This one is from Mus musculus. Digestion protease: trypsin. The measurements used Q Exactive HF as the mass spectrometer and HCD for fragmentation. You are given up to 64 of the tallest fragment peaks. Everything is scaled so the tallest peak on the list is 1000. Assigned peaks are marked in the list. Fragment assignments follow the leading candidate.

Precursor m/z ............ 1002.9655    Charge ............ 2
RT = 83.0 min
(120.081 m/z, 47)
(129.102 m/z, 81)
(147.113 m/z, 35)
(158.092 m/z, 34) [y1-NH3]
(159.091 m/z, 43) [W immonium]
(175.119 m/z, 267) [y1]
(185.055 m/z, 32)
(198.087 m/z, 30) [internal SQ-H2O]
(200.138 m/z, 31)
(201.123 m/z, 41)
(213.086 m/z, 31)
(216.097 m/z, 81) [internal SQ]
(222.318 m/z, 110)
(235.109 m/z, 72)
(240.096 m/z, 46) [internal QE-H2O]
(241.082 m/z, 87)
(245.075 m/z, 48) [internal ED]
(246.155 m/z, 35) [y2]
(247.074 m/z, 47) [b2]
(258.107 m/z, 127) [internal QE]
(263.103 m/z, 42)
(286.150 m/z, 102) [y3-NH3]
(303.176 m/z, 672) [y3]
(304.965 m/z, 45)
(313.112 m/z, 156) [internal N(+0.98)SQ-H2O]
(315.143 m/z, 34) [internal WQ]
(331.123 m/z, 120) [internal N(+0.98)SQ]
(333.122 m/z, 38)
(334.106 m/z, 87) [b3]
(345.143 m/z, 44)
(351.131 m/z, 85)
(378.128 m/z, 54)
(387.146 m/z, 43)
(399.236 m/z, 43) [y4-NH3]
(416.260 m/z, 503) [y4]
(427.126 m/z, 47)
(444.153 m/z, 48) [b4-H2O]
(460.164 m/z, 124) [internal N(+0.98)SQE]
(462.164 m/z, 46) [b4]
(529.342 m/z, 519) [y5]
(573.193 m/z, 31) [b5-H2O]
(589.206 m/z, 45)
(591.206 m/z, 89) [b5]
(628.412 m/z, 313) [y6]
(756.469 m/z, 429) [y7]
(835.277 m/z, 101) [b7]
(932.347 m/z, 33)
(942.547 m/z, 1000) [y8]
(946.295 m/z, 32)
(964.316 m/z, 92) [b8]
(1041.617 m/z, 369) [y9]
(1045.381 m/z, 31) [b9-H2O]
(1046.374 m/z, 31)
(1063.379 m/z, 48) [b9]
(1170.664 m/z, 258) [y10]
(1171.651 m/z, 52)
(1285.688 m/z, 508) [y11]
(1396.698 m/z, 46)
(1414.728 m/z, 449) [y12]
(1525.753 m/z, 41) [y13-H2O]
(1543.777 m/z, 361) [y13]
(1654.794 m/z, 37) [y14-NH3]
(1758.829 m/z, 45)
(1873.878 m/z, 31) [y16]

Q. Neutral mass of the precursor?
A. From (m/z − 1.00728) × 2 we get 2003.916 Da.

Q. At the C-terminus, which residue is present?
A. R, that is, arginine.

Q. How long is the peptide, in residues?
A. Number of residues: 17.

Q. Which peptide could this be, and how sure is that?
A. MN(+0.98)SQEEDEVWQVIIGAR
How sure: near certain

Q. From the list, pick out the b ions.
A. b2, b3, b4, b5, b7, b8 and b9.

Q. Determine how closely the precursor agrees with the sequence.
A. The m/z should be 1002.9702 in theory, so the error is -4.7 ppm.